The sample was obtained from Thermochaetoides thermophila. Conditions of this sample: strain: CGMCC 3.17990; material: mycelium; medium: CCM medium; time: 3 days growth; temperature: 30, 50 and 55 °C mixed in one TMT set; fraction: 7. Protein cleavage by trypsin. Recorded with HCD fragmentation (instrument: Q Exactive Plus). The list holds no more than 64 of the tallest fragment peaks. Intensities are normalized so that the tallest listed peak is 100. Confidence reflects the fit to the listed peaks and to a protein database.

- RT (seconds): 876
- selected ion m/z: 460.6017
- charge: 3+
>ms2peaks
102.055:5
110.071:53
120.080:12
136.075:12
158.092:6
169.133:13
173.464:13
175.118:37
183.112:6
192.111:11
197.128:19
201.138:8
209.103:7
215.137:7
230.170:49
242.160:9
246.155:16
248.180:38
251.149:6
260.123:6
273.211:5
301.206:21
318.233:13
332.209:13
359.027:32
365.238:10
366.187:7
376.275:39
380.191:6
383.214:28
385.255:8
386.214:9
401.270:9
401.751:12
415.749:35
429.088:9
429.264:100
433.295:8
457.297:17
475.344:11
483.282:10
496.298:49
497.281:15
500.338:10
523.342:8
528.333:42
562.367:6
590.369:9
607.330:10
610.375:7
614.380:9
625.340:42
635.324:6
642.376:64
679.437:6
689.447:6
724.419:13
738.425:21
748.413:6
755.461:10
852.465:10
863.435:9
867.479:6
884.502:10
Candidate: [TMT6plex]-AQVNLELHAR
Posterior probability: 0.99
Modified residues: a TMT 6/10/11-plex tag on the N-terminus | Monoisotopic mass: 1378.7884 Da | Error: -3.7 ppm | Bond coverage: 9 of 9 | Protein: Adenylosuccinate synthetase (CTHT_0026290, G0S6I0) | Species: Chaetomium thermophilum
Interpreted peaks: imm. E at 102.055, imm. H at 110.071, y1-NH3 at 158.092, y1 at 175.118, y3 2+ at 192.111, internal HA at 209.103, intact tag at 230.170, y2 at 246.155, internal LH at 251.149, a1 at 273.211, b1 at 301.206, y3-NH3 at 366.187, internal ELH at 380.191, y3 at 383.214, a2 at 401.270, b2 at 429.264, y4 at 496.298, a3 at 500.338, b3 at 528.333, y5-H2O at 607.330, a4 at 614.380, y5 at 625.340, b4 at 642.376, y6 at 738.425, b5 at 755.461, y7 at 852.465, b6-NH3 at 867.479, b6 at 884.502